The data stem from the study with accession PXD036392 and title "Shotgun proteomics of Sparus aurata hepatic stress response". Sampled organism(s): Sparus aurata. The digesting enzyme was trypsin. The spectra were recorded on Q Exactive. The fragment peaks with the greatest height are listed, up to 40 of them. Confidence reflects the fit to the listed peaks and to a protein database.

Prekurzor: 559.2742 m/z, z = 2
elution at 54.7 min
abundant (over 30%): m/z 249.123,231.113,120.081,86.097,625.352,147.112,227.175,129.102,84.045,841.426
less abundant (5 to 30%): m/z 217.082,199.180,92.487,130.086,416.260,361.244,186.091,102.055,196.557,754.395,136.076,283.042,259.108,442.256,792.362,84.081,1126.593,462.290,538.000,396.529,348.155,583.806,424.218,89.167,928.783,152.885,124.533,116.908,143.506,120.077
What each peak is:
147.11	y1 +K
361.24	y3 +TI
462.29	y4 +T
625.35	y5 +Y
754.40	y6 +E
841.43	y7 +S
129.10	y1-H2O
130.09	y1-NH3
259.11	b2-H2O
102.06	a1
249.12	a2
217.08	internal SE
84.05	imm(E-H2O)
84.08	imm(K-NH3)
86.10	imm(L/I)
120.08	imm(F)
136.08	imm(Y)
Peptide call: EFSEYTTIK
Probability correct: 99%
PTMs: none
Precursor error: -0.1 ppm
Cleavages seen: 6 of 8
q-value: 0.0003
Source protein: Complement component C9 (c9, A0A671XHX8)
Residues: 273-281